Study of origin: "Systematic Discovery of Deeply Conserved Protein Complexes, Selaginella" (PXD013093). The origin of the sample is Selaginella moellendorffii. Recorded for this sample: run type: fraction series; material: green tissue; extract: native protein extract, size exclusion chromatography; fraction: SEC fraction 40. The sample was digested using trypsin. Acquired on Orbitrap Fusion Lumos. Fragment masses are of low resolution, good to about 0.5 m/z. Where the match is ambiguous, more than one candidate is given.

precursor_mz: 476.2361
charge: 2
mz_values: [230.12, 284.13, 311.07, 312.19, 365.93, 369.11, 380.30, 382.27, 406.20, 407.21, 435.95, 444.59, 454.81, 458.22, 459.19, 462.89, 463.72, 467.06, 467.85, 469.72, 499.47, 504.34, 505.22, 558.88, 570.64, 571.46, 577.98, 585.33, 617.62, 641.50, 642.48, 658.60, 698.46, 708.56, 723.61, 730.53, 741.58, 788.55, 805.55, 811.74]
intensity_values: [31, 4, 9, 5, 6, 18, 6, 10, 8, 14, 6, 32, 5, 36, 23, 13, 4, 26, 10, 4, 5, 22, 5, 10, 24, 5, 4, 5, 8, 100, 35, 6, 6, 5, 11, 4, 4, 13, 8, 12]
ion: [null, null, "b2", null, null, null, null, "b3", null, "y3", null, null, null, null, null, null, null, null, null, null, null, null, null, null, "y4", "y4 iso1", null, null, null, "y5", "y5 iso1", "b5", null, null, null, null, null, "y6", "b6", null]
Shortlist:
1. YM[+15.9949]AYLFK: firm
Formula: C47H66N8O11S
Mass error: +0.5 ppm
Intensity explained: 40%
Bond coverage: 6 of 6
Measured neutral mass: 950.458 Da
Stretches of unproven order: none